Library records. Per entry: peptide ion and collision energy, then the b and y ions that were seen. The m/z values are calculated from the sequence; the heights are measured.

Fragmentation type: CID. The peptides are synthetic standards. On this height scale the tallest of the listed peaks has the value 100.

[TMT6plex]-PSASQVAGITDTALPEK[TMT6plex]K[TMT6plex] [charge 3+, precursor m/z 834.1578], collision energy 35
367.270: 9 y2(2+)
376.276: 8 y1
414.255: 2 b2
431.792: 1 y3(2+)
480.318: 43 y4(2+)
485.292: 5 b3
536.860: 22 y5(2+)
572.324: 11 b4
622.903: 63 y7(2+)
680.416: 6 y8(2+)
700.383: 13 b5
730.940: 8 y9(2+)
733.534: 6 y2
787.482: 3 y10(2+)
799.451: 23 b6
815.993: 18 y11(2+)
851.511: 6 y12(2+)
862.576: 3 y3
870.488: 20 b7
901.045: 5 y13(2+)
927.510: 24 b8
959.629: 100 y4
965.075: 4 y14(2+)
1008.591: 8 y15(2+)
1040.594: 30 b9
1044.109: 4 y16(2+)
1063.099: 12 b17(2+)
1072.713: 17 y5
1087.625: 4 y17(2+)
1141.641: 5 b10
1143.750: 7 y6
1244.798: 5 y7
1256.668: 21 b11
1357.716: 2 b12
1359.825: 2 y8
1428.753: 8 b13
1460.872: 4 y9
1541.837: 13 b14
1630.978: 1 y11
1767.933: 3 b16

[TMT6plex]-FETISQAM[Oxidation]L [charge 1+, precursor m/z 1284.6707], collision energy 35
377.239: 2 b1
478.233: 3 y4
506.281: 14 b2
565.265: 1 y5
607.329: 22 b3
720.413: 45 b4
779.397: 2 y7
807.445: 23 b5
908.439: 1 y8
935.504: 55 b6
1006.541: 100 b7
1153.576: 45 b8

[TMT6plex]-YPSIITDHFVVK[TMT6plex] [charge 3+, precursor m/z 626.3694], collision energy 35
376.276: 42 y1
393.234: 13 b1
429.774: 19 y5(2+)
475.344: 75 y2
487.287: 3 y6(2+)
490.286: 2 b2
537.811: 6 y7(2+)
574.413: 100 y3
577.318: 7 b3
578.814: 63 b8(2+)
594.353: 11 y8(2+)
650.895: 1 y9(2+)
652.348: 73 b9(2+)
690.402: 21 b4
694.411: 1 y10(2+)
701.882: 50 b10(2+)
721.481: 61 y4
742.937: 23 y11(2+)
751.416: 17 b11(2+)
803.486: 18 b5
858.540: 5 y5
904.534: 9 b6
973.567: 3 y6
1019.561: 48 b7
1074.615: 2 y7
1156.620: 2 b8

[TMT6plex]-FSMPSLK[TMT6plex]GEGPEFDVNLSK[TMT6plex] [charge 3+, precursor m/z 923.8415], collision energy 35
376.276: 10 y1
377.239: 11 b1
463.308: 15 y2
464.271: 18 b2
576.392: 8 y3
595.311: 19 b3
625.373: 16 b7(2+)
639.351: 2 y9(2+)
653.883: 8 b8(2+)
690.435: 17 y4
692.364: 2 b4
718.405: 56 b9(2+)
732.383: 1 y11(2+)
746.915: 19 b10(2+)
760.893: 5 y12(2+)
779.396: 4 b5
789.503: 46 y5
795.442: 4 b11(2+)
859.963: 20 b12(2+)
892.480: 13 b6
904.530: 12 y6
933.497: 6 b13(2+)
939.522: 10 y13(2+)
991.011: 100 b14(2+)
996.064: 5 y14(2+)
1039.580: 2 y15(2+)
1040.545: 15 b15(2+)
1051.599: 14 y7
1088.107: 57 y16(2+)
1097.566: 22 b16(2+)
1153.627: 15 y17(2+)
1180.641: 2 y8
1197.624: 32 b18(2+)
1249.738: 5 b7
1277.694: 9 y9
1306.759: 34 b8
1334.715: 22 y10
1435.802: 3 b9
1463.758: 2 y11
1492.823: 2 b10
1520.779: 10 y12

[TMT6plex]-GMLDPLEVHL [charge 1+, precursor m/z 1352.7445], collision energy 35
418.232: 3 b2
531.316: 3 b3
646.343: 100 b4
707.409: 29 y6
743.396: 2 b5
822.436: 2 y7
856.480: 10 b6
935.520: 2 y8
985.523: 59 b7
1066.560: 3 y9
1084.591: 71 b8
1221.650: 43 b9

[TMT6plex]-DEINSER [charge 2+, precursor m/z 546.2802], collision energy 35
175.119: 43 y1
253.122: 1 y4(2+)
304.162: 8 y2
345.197: 52 b1
374.185: 11 y6(2+)
391.194: 12 y3
474.240: 61 b2
505.237: 23 y4
587.324: 43 b3
618.321: 47 y5
701.367: 56 b4
747.363: 63 y6
788.399: 37 b5
917.441: 100 b6

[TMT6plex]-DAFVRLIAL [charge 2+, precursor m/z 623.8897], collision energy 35
203.139: 4 y2
345.197: 50 b1
409.740: 75 b5(2+)
416.234: 15 b2
451.795: 11 y8(2+)
466.282: 38 b6(2+)
522.824: 89 b7(2+)
558.342: 88 b8(2+)
563.303: 52 b3
585.408: 10 y5
662.371: 26 b4
684.477: 12 y6
818.472: 4 b5
831.545: 25 y7
902.582: 100 y8
931.556: 3 b6
1044.640: 6 b7
1115.677: 3 b8

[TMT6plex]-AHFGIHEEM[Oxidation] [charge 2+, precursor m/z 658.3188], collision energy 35
295.096: 4 y2
301.207: 4 b1
321.682: 1 b4(2+)
378.224: 3 b5(2+)
424.138: 6 y3
438.266: 16 b2
439.689: 3 y7(2+)
446.753: 36 b6(2+)
508.219: 3 y8(2+)
511.274: 50 b7(2+)
561.197: 36 y4
575.796: 100 b8(2+)
585.335: 18 b3
642.356: 20 b4
674.281: 2 y5
731.303: 6 y6
755.440: 57 b5
878.371: 9 y7
892.499: 34 b6
1015.430: 3 y8
1021.542: 19 b7
1150.584: 4 b8

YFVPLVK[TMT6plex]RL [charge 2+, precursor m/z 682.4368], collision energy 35
311.139: 35 b2
372.768: 1 y4(2+)
410.207: 3 b3
477.837: 100 y6(2+)
507.260: 1 b4
527.371: 28 y7(2+)
538.839: 2 b7(2+)
600.905: 17 y8(2+)
616.889: 41 b8(2+)
620.344: 3 b5
645.461: 13 y3
719.413: 2 b6
744.529: 6 y4
857.613: 6 y5
954.666: 99 y6
1053.735: 12 y7
1076.671: 3 b7

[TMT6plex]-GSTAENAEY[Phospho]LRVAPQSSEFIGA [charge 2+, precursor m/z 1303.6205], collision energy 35
475.271: 4 b3
546.308: 9 b4
631.330: 1 y12(2+)
675.351: 22 b5
751.348: 2 b11(2+)
789.394: 20 b6
800.882: 2 b12(2+)
836.401: 6 b13(2+)
838.394: 2 y8
860.431: 14 b7
884.927: 1 b14(2+)
909.427: 7 y16(2+)
935.447: 25 y9
948.956: 17 b15(2+)
989.474: 23 b8
992.472: 3 b16(2+)
1006.484: 5 y10
1035.988: 1 b17(2+)
1066.488: 1 y19(2+)
1100.510: 33 b18(2+)
1105.552: 1 y11
1117.012: 1 y20(2+)
1160.528: 29 y21(2+)
1174.044: 56 b19(2+)
1230.586: 100 b20(2+)
1232.503: 15 b9
1259.097: 39 b21(2+)
1261.654: 16 y12
1345.587: 9 b10
1374.738: 10 y13
1501.689: 7 b11
1600.757: 11 b12
1617.767: 15 y14
1671.794: 38 b13
1746.810: 5 y15
1817.847: 10 y16
1896.905: 3 b15
1931.890: 12 y17

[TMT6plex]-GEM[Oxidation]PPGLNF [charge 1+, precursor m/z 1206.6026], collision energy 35
416.234: 35 b2
547.287: 10 y5
563.270: 45 b3
644.340: 100 y6
660.322: 7 b4
757.375: 3 b5
791.376: 7 y7
814.397: 13 b6
927.481: 27 b7
1041.524: 25 b8

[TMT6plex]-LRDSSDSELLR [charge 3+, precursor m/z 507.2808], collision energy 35
175.119: 19 y1
250.181: 5 b2(2+)
288.203: 5 y2
307.695: 27 b3(2+)
309.184: 1 y5(2+)
343.254: 5 b1
351.211: 5 b4(2+)
366.698: 2 y6(2+)
394.727: 3 b5(2+)
401.287: 21 y3
452.240: 100 b6(2+)
453.730: 2 y8(2+)
495.756: 12 b7(2+)
499.355: 5 b2
530.330: 7 y4
560.278: 39 b8(2+)
589.294: 3 y10(2+)
614.382: 4 b3
616.820: 40 b9(2+)
617.362: 92 y5
673.362: 35 b10(2+)
701.414: 1 b4
732.389: 8 y6
819.421: 4 y7
906.453: 9 y8
1021.480: 2 y9
1119.548: 2 b8
1232.632: 2 b9